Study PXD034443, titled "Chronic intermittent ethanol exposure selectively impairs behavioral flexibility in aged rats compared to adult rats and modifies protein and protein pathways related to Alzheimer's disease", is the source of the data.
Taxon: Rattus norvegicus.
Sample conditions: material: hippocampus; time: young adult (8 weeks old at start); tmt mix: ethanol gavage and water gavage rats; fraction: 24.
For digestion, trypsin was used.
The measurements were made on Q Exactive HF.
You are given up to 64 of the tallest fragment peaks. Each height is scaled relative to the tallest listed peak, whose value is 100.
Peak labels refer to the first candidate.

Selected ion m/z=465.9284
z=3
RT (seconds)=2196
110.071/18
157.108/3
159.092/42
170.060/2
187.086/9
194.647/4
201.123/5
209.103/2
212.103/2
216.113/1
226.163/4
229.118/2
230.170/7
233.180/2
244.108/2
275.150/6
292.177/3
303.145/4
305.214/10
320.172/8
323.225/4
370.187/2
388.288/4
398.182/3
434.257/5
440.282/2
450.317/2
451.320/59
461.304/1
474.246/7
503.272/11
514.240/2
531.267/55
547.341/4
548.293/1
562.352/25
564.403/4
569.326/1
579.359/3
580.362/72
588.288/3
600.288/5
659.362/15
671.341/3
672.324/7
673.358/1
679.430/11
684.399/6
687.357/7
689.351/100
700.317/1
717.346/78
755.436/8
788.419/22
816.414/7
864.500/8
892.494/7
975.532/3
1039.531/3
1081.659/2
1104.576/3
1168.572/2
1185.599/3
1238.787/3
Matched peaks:
| m/z | ion |
|---|---|
| 451.320 | y1+ +K(+304.21) |
| 226.163 | y1++ |
| 580.362 | y2+ +E |
| 679.430 | y3+ +V |
| 320.172 | b2+ +RY |
| 474.246 | b4+ +PG |
| 531.267 | b5+ +G |
| 717.346 | b6+ +W |
| 816.414 | b7+ +V |
| 562.352 | y2-H2O+ |
| 303.145 | b2-NH3+ |
| 514.240 | b5-NH3+ |
| 700.317 | b6-NH3+ |
| 292.177 | a2+ |
| 503.272 | a5+ |
| 689.351 | a6+ |
| 788.419 | a7+ |
| 201.123 | VE-CO internal |
| 212.103 | PGG internal |
| 216.113 | GW-CO internal |
| 229.118 | VE internal |
| 244.108 | GW internal |
| 398.182 | PGGW internal |
| 159.092 | W immonium |
| 305.214 | intact tag |
First choice: RYPGGWVEK(+304.21)
Confidence: 99%
PTMs: a TMTpro tag on K9 | Chemical formula: C59[13C]7H99N15[15N]2O16 | Calculated monoisotopic mass: 1394.7631 Da | Precursor mass error: +0.2 ppm | Intensity explained: 75% | Neutral mass: 1394.763 Da